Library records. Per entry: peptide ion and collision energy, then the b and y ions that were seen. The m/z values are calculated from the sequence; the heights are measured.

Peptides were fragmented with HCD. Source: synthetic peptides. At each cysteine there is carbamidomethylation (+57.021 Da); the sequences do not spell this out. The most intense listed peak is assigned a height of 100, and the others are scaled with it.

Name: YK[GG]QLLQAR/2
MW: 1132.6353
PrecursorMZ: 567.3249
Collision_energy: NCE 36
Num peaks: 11
175.119 11 y1
246.156 9 y2
374.215 15 y3
406.208 6 b2
485.793 5 y7²⁺
487.299 26 y4
534.267 6 b3
600.383 42 y5
647.351 1 b4
728.441 100 y6
970.579 12 y7

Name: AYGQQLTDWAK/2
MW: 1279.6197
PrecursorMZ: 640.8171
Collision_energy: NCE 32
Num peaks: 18
147.113 23 y1
218.150 31 y2
235.108 68 b2
292.129 14 b3
404.229 49 y3
420.188 10 b4
431.227 3 y7²⁺
495.256 2 y8²⁺
519.256 33 y4
548.246 6 b5
620.304 73 y5
661.330 3 b6
733.388 70 y6
861.446 50 y7
877.405 1 b8
989.505 7 y8
1046.526 100 y9
1209.590 2 y10

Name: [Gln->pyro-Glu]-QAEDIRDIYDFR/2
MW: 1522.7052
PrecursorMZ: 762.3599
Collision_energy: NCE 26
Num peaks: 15
175.119 3 y1
322.187 100 y2
427.146 2 b4
437.214 1 y3
549.291 43 y8²⁺
600.278 1 y4
606.804 2 y9²⁺
696.331 1 b6
713.362 4 y5
811.358 5 b7
828.389 2 y6
924.442 2 b8
1087.505 1 b9
1202.532 71 b10
1349.601 2 b11

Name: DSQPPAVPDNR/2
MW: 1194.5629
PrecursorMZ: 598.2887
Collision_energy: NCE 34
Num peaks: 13
175.119 8 y1
203.066 5 b2
289.162 53 y2
331.125 6 b3
384.704 30 y7²⁺
428.178 1 b4
433.230 100 y8²⁺
501.242 50 y4
600.310 11 y5
671.347 16 y6
695.336 2 b7
768.400 61 y7
865.453 85 y8

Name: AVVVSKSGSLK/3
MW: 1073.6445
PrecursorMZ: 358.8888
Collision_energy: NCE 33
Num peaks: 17
147.113 54 y1
171.113 29 b2
260.197 7 y2
270.181 3 b3
310.192 4 y6²⁺
347.229 7 y3
353.708 19 y7²⁺
403.243 18 y8²⁺
404.250 14 y4
408.235 9 b9²⁺
452.777 5 y9²⁺
491.282 62 y5
619.377 22 y6
706.409 100 y7
728.430 3 b8
805.478 26 y8
815.462 3 b9

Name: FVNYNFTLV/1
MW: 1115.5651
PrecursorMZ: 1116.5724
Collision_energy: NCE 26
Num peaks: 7
247.144 18 b2
361.187 90 b3
524.250 31 b4
638.293 62 b5
785.362 100 b6
886.409 68 b7
999.493 51 b8